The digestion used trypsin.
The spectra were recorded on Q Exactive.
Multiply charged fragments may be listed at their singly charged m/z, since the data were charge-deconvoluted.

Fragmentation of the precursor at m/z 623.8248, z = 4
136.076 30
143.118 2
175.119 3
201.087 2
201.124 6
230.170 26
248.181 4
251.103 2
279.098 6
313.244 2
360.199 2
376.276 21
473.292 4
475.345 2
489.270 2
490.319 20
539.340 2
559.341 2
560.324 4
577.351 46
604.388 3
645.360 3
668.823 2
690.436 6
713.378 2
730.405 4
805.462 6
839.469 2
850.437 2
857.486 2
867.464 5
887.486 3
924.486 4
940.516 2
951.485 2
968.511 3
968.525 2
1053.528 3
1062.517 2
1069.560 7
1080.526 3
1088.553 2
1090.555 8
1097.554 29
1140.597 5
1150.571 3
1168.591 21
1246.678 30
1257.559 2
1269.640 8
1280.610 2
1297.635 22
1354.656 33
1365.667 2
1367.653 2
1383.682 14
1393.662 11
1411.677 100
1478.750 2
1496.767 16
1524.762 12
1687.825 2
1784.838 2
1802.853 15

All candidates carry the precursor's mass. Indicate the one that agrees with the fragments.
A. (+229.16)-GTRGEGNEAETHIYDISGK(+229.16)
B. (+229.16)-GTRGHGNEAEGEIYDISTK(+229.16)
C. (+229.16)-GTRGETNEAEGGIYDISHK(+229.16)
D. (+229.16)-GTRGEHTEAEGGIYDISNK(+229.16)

Candidate D, (+229.16)-GTRGEHTEAEGGIYDISNK(+229.16).

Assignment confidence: high
Peak assignments: 136.076 [Y immonium], 201.087 [internal EA], 201.124 [internal IS], 230.170 [tag ion], 251.103 [internal YD-CO], 279.098 [internal YD], 376.276 [y1], 473.292 [y2-NH3], 490.319 [y2], 559.341 [y3-H2O], 560.324 [y3-NH3], 577.351 [y3], 668.823 [b11-H2O(2+)], 690.436 [y4], 713.378 [b5-NH3], 730.405 [b5], 805.462 [y5], 839.469 [a6], 850.437 [b6-NH3], 867.464 [b6], 940.516 [a7], 951.485 [b7-NH3], 968.511 [b7], 968.525 [y6], 1069.560 [a8], 1080.526 [b8-NH3], 1097.554 [b8], 1140.597 [a9], 1150.571 [b9-H2O], 1168.591 [b9], 1269.640 [a10], 1280.610 [b10-NH3], 1297.635 [b10], 1354.656 [b11], 1383.682 [a12], 1393.662 [b12-H2O], 1411.677 [b12], 1496.767 [a13], 1524.762 [b13], 1687.825 [b14], 1784.838 [b15-H2O], 1802.853 [b15]